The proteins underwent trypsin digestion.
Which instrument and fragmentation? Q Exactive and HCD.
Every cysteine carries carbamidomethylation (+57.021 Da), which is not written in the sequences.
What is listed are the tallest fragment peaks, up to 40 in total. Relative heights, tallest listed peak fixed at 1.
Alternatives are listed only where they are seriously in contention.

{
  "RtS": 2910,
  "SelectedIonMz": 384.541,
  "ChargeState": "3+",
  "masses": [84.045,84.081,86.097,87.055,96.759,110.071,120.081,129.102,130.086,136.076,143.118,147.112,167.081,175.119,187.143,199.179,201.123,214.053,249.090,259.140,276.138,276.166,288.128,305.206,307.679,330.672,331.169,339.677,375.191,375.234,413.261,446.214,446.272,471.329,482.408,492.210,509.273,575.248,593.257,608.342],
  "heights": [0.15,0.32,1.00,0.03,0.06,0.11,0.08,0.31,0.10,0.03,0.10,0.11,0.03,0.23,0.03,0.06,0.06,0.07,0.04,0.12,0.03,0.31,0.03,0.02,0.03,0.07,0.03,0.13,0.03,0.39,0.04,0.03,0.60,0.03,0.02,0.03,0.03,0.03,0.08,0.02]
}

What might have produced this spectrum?
TM(+15.99)KDTLAVTR (almost certain)

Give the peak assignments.
| m/z | ion |
|---|---|
| 86.10 | imm. L/I |
| 446.27 | y4 |
| 375.23 | y3 |
| 84.08 | imm. K-NH3 |
| 276.17 | y2 |
| 175.12 | y1 |
| 259.14 | y2-NH3 |
| 593.26 | b5 |
| 201.12 | internal VT |
| 249.09 | b2 |
| 288.13 | b5-H2O^2 |
| 492.21 | b4 |
| 575.25 | b5-H2O |
| 276.14 | internal M(+15.99)K |

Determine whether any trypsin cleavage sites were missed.
1, namely after K3.

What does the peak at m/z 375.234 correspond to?
The ion y3 accounts for m/z 375.234: the last 3 residues (VTR), charge 1+.